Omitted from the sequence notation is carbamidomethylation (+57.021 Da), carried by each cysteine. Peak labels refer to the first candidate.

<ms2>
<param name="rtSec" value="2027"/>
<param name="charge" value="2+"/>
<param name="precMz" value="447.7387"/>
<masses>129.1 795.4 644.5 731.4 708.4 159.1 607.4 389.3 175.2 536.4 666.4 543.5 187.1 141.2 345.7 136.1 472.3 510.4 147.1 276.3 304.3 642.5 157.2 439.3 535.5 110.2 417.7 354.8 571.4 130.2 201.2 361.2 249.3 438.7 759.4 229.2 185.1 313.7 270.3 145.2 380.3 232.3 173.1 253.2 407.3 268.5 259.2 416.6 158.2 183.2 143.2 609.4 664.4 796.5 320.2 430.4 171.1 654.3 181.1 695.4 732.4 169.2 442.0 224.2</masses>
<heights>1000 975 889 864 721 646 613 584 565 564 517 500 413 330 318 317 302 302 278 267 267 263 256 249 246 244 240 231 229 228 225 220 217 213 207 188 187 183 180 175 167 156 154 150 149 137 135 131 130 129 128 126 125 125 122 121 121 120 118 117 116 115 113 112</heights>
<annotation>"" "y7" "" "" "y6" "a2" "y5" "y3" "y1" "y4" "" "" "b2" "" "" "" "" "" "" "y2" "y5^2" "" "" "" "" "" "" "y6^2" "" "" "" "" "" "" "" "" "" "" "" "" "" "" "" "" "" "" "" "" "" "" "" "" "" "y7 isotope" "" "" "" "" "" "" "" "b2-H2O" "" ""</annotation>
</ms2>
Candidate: VSTAM[Oxidation]LTR
ID confidence: high
Not ruled out: n/a
Modifications: oxidation on M5 | Elemental formula: C36H67N11O13S | Mass error: -1.3 ppm | Bond coverage: 7 of 7 | Measured neutral mass: 893.463 Da

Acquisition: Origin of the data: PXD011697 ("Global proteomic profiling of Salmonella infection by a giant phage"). The material is from Salmonella phage SPN3US. The sample: material: cells; medium: M9CA medium with glucose. Protease: trypsin. The data come from Orbitrap Fusion Lumos. Fragment m/z values are accurate only to about 0.5.